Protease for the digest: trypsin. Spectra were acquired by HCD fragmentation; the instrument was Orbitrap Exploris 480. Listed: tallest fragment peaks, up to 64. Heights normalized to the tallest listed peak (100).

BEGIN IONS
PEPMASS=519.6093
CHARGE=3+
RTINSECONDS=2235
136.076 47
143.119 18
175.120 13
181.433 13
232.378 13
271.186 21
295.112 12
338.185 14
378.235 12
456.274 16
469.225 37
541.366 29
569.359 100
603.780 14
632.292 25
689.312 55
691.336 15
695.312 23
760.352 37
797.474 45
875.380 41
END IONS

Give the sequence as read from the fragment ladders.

The neutral mass of the precursor (m/z 519.6093, 3+) is 1555.806 Da.

In the y series, reading runs from the C-terminus and begins at water plus a proton (19.018):
y1 175.120: +156.102 = R
y2 338.185: +163.065 = Y
y3 469.225: +131.040 = M
y4 632.292: +163.067 = Y
y5 689.312: +57.020 = G
y6 760.352: +71.040 = A
y7 875.380: +115.028 = D
MH+ exceeds the last y ion by 681.43, corresponding to an open gap

b-ion series, N-terminus onward, starting at 1.007 (a proton):
b ion 456.274: +455.267 = an open gap
b ion 569.359: +113.085 = L/I
b ion 797.474: +228.115 = tentatively D + L/I, or E + V, order unknown

The complement of y 875.380 lies 113.08 from b 569.359: L/I

Putting the steps together: [gap 455.267]LLDAGYMYR. This is not a full sequence. L stands for leucine or isoleucine, which have the same mass.

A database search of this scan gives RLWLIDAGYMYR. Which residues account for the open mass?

The gap of 455.267 is RLW, calculated 455.264.
Its calculated mass is 1555.797 Da, and the precursor gives 1555.806.

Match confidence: 99%
Peak annotations:
136.076  imm Y
175.120  y1+
295.112  internal YM
338.185  y2+
456.274  b3+
469.225  y3+
541.366  a4+
569.359  b4+
632.292  y4+
689.312  y5+
760.352  y6+
797.474  b6+
875.380  y7+